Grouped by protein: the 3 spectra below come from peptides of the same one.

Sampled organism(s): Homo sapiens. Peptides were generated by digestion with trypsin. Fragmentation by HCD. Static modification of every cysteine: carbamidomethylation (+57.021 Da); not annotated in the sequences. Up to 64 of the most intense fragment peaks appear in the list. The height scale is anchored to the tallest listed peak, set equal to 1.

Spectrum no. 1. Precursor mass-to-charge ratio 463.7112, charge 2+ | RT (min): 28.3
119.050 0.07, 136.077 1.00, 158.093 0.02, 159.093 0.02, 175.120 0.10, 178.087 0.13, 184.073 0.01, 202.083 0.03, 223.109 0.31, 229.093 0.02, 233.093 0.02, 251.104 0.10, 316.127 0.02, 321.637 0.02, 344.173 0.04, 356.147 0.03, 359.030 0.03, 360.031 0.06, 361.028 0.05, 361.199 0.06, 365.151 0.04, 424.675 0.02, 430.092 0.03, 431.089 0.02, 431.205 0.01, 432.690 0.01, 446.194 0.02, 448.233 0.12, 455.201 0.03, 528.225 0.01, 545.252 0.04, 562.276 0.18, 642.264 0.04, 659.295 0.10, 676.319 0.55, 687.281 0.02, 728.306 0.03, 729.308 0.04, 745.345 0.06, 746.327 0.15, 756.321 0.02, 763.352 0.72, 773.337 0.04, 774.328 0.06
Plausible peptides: {"YSNNSWR": 0.99}
Peak assignments:
119.050 0.07 = ?, 136.077 1.00 = Y immonium, 158.093 0.02 = y(1)-NH3, 159.093 0.02 = W immonium, 175.120 0.10 = y(1), 178.087 0.13 = ?, 184.073 0.01 = int SN-H2O, 202.083 0.03 = int SN, 223.109 0.31 = a(2), 229.093 0.02 = int NN, 233.093 0.02 = b(2)-H2O, 251.104 0.10 = b(2), 316.127 0.02 = int SNN, 321.637 0.02 = ?, 344.173 0.04 = y(2)-NH3, 356.147 0.03 = ?, 359.030 0.03 = ?, 360.031 0.06 = ?, 361.028 0.05 = ?, 361.199 0.06 = y(2), 365.151 0.04 = b(3), 424.675 0.02 = ?, 430.092 0.03 = ?, 431.089 0.02 = ?, 431.205 0.01 = y(3)-NH3, 432.690 0.01 = ?, 446.194 0.02 = ?, 448.233 0.12 = y(3), 455.201 0.03 = p-NH3++, 528.225 0.01 = ?, 545.252 0.04 = y(4)-NH3, 562.276 0.18 = y(4), 642.264 0.04 = ?, 659.295 0.10 = y(5)-NH3, 676.319 0.55 = y(5), 687.281 0.02 = ?, 728.306 0.03 = ?, 729.308 0.04 = ?, 745.345 0.06 = y(6)-H2O, 746.327 0.15 = y(6)-NH3, 756.321 0.02 = ?, 763.352 0.72 = y(6), 773.337 0.04 = ?, 774.328 0.06 = ?

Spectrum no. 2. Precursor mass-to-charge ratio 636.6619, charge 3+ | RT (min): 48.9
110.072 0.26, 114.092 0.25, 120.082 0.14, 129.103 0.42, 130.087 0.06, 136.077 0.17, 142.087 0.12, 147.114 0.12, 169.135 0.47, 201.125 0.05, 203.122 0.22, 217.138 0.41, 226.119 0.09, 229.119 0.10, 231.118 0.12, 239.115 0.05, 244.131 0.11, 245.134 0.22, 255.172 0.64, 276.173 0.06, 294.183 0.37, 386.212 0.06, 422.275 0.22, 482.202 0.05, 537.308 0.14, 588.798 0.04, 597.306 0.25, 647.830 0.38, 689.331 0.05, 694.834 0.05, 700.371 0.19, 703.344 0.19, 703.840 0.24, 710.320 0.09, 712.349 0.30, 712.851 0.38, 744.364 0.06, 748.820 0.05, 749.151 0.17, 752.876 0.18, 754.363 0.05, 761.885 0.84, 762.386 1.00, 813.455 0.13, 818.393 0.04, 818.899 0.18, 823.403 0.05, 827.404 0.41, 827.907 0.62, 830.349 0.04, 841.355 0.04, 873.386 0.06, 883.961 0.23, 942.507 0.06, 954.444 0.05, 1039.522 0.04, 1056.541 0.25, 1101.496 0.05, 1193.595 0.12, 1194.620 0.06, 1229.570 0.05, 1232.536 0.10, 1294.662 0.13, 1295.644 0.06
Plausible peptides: {"[Acetyl]-VLMVETHNEIYDKFK": 0.99}
Peak assignments:
110.072 0.26 = H immonium, 114.092 0.25 = a(1), 120.082 0.14 = F immonium, 129.103 0.42 = y(1)-H2O, 130.087 0.06 = y(1)-NH3, 136.077 0.17 = Y immonium, 142.087 0.12 = b(1), 147.114 0.12 = y(1), 169.135 0.47 = ?, 201.125 0.05 = int VE-CO, 203.122 0.22 = int MV-CO, 217.138 0.41 = int LM-CO, 226.119 0.09 = ?, 229.119 0.10 = int VE, 231.118 0.12 = int MV, 239.115 0.05 = int TH, 244.131 0.11 = int DK, 245.134 0.22 = int LM, 255.172 0.64 = b(2), 276.173 0.06 = y(2)-H2O, 294.183 0.37 = y(2), 386.212 0.06 = b(3), 422.275 0.22 = y(3), 482.202 0.05 = int ETHN, 537.308 0.14 = y(4), 588.798 0.04 = y(9)-NH3++, 597.306 0.25 = y(9)++, 647.830 0.38 = y(10)++, 689.331 0.05 = ?, 694.834 0.05 = ?, 700.371 0.19 = y(5), 703.344 0.19 = y(11)-H2O++, 703.840 0.24 = y(11)-NH3++, 710.320 0.09 = ?, 712.349 0.30 = y(11)++, 712.851 0.38 = y(11)++ isotope, 744.364 0.06 = ?, 748.820 0.05 = ?, 749.151 0.17 = ?, 752.876 0.18 = y(12)-H2O++, 754.363 0.05 = ?, 761.885 0.84 = y(12)++, 762.386 1.00 = y(12)++ isotope, 813.455 0.13 = y(6), 818.393 0.04 = y(13)-H2O++, 818.899 0.18 = y(13)-NH3++, 823.403 0.05 = ?, 827.404 0.41 = y(13)++, 827.907 0.62 = y(13)++ isotope, 830.349 0.04 = ?, 841.355 0.04 = ?, 873.386 0.06 = ?, 883.961 0.23 = ?, 942.507 0.06 = y(7), 954.444 0.05 = ?, 1039.522 0.04 = y(8)-NH3, 1056.541 0.25 = y(8), 1101.496 0.05 = ?, 1193.595 0.12 = y(9), 1194.620 0.06 = ?, 1229.570 0.05 = ?, 1232.536 0.10 = ?, 1294.662 0.13 = y(10), 1295.644 0.06 = ?

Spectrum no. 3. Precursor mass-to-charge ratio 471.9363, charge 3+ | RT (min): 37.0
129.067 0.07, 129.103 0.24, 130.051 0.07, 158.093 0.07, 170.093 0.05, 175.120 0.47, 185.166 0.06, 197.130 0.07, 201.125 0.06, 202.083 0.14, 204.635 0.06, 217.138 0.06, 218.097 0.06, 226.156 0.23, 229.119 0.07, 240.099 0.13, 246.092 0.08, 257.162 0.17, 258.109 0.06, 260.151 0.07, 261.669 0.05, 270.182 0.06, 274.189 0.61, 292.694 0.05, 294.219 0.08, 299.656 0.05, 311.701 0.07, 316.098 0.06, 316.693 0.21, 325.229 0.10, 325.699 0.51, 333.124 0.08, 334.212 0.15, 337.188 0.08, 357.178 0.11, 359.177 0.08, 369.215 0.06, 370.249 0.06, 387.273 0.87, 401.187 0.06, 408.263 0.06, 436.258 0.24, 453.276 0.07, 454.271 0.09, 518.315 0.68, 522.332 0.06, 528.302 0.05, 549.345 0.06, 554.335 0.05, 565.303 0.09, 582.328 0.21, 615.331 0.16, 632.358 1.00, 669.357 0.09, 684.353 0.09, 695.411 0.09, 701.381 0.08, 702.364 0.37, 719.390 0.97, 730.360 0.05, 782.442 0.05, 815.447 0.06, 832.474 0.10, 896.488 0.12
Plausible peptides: {"PKVEQLSNMIVR": 0.95}
Peak assignments:
129.067 0.07 = ?, 129.103 0.24 = ?, 130.051 0.07 = ?, 158.093 0.07 = y(1)-NH3, 170.093 0.05 = ?, 175.120 0.47 = y(1), 185.166 0.06 = ?, 197.130 0.07 = ?, 201.125 0.06 = int LS, 202.083 0.14 = int SN, 204.635 0.06 = ?, 217.138 0.06 = ?, 218.097 0.06 = int NM-CO, 226.156 0.23 = b(2), 229.119 0.07 = int VE, 240.099 0.13 = int EQ-H2O, 246.092 0.08 = int NM, 257.162 0.17 = y(2)-NH3, 258.109 0.06 = int EQ, 260.151 0.07 = ?, 261.669 0.05 = ?, 270.182 0.06 = ?, 274.189 0.61 = y(2), 292.694 0.05 = ?, 294.219 0.08 = ?, 299.656 0.05 = ?, 311.701 0.07 = ?, 316.098 0.06 = ?, 316.693 0.21 = ?, 325.229 0.10 = b(3), 325.699 0.51 = ?, 333.124 0.08 = int SNM, 334.212 0.15 = ?, 337.188 0.08 = ?, 357.178 0.11 = int VEQ, 359.177 0.08 = int NMI, 369.215 0.06 = ?, 370.249 0.06 = y(3)-NH3, 387.273 0.87 = y(3), 401.187 0.06 = ?, 408.263 0.06 = ?, 436.258 0.24 = b(4)-H2O, 453.276 0.07 = ?, 454.271 0.09 = b(4), 518.315 0.68 = y(4), 522.332 0.06 = ?, 528.302 0.05 = ?, 549.345 0.06 = ?, 554.335 0.05 = a(5), 565.303 0.09 = b(5)-NH3, 582.328 0.21 = b(5), 615.331 0.16 = y(5)-NH3, 632.358 1.00 = y(5), 669.357 0.09 = ?, 684.353 0.09 = ?, 695.411 0.09 = b(6), 701.381 0.08 = y(6)-H2O, 702.364 0.37 = y(6)-NH3, 719.390 0.97 = y(6), 730.360 0.05 = ?, 782.442 0.05 = b(7), 815.447 0.06 = y(7)-NH3, 832.474 0.10 = y(7), 896.488 0.12 = b(8)

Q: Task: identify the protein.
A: Transforming growth factor beta-1 proprotein (TGFB1, P01137).

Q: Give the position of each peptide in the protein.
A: VLMVETHNEIYDKFK (111-125), YSNNSWR (174-180), PKVEQLSNMIVR (374-385).

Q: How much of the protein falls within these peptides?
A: 34 of 390 residues (9%).